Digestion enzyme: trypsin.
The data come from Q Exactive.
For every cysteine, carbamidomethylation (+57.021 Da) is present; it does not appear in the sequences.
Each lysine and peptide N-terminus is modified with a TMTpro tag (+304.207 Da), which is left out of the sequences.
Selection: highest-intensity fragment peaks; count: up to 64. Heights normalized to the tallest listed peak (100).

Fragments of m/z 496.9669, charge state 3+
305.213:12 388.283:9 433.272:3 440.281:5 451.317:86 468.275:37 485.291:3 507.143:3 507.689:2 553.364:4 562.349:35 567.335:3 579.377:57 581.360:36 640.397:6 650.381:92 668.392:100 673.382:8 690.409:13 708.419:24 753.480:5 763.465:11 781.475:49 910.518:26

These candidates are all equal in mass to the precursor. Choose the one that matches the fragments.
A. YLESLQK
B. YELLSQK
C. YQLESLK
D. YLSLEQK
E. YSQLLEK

Answer: D
b and y ions matched to peaks: 5 for A, 4 for B, 2 for C, 8 for D and 2 for E.

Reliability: confident
Fragment matches: y1 at 451.317, y2 at 579.377, y3 at 708.419, b1 at 468.275, b2 at 581.360, b3 at 668.392, b4 at 781.475, b5 at 910.518, y2-NH3 at 562.349, y3-H2O at 690.409, b3-H2O at 650.381, b4-H2O at 763.465, a1 at 440.281, a2 at 553.364, a3 at 640.397, a4 at 753.480, tag ion at 305.213